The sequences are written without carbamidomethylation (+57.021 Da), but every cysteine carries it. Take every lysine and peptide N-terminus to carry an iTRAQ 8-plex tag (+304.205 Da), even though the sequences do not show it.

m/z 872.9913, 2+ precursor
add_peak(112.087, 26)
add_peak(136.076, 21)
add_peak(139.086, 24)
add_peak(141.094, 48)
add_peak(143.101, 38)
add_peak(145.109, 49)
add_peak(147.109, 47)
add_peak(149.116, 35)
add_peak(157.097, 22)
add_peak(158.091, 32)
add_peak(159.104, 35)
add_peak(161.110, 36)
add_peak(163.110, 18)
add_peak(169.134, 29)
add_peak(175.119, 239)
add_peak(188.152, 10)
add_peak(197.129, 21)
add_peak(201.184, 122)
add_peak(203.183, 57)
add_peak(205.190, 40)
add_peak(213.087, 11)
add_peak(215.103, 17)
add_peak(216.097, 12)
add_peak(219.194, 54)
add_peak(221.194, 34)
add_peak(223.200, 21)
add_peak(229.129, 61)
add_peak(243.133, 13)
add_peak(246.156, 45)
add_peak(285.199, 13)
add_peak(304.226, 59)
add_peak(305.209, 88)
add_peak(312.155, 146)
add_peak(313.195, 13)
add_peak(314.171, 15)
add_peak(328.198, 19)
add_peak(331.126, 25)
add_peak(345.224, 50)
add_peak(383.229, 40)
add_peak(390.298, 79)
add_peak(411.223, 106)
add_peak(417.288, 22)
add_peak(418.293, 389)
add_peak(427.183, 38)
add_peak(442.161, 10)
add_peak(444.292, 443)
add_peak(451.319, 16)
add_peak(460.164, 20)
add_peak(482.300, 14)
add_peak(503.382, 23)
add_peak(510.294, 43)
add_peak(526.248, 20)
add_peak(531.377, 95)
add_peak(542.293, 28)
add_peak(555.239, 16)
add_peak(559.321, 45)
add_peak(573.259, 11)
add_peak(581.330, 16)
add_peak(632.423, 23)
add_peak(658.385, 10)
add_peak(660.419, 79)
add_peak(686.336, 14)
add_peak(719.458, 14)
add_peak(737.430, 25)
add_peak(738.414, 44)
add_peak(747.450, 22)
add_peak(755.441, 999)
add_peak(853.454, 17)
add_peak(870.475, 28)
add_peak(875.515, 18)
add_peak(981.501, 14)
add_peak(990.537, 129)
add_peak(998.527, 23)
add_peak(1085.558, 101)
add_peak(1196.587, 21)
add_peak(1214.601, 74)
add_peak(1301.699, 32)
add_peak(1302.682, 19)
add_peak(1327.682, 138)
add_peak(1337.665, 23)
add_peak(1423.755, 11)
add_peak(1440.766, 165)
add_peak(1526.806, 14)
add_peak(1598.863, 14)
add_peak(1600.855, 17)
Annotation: 175.119: y1 | 246.156: y2 | 345.224: y3 | 444.292: y4 | 559.321: y5 | 658.385: y6 | 755.441: y7 | 870.475: y8 | 998.527: y9 | 1085.558: y10 | 1214.601: y11 | 1327.682: y12 | 418.293: b1 | 531.377: b2 | 660.419: b3 | 747.450: b4 | 875.515: b5 | 990.537: b6 | 1301.699: b9 | 158.091: y1-NH3 | 229.129: y2-NH3 | 328.198: y3-NH3 | 542.293: y5-NH3 | 737.430: y7-H2O | 738.414: y7-NH3 | 981.501: y9-NH3 | 1196.587: y11-H2O | 390.298: a1 | 503.382: a2 | 632.423: a3 | 719.458: a4 | 169.134: internal PV-CO | 197.129: internal PV | 213.087: internal DP | 215.103: internal VD | 216.097: internal SQ | 243.133: internal LE | 312.155: internal DPV | 314.171: internal VDV | 331.126: internal SQD | 411.223: internal PVDV | 427.183: internal DPVD | 460.164: internal ESQD | 510.294: internal PVDVV | 581.330: internal PVDVVA | 112.087: immonium R-NH3
Assignment: LLESQDPVDVVAR
Match probability: 99%
Calculated mass: 1743.9674 Da; Bonds covered: 12 of 12; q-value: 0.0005; From protein: RNA helicase (PHATRDRAFT_27821, B7G0R3); Position in protein: 601-613; Organism: Phaeodactylum tricornutum; Order not fixed by the main ion series: none

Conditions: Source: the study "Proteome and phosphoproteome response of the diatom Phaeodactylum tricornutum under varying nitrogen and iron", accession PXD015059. The sample was obtained from Phaeodactylum tricornutum. Proteins were proteolysed with trypsin. Analysis was carried out on LTQ Orbitrap Velos.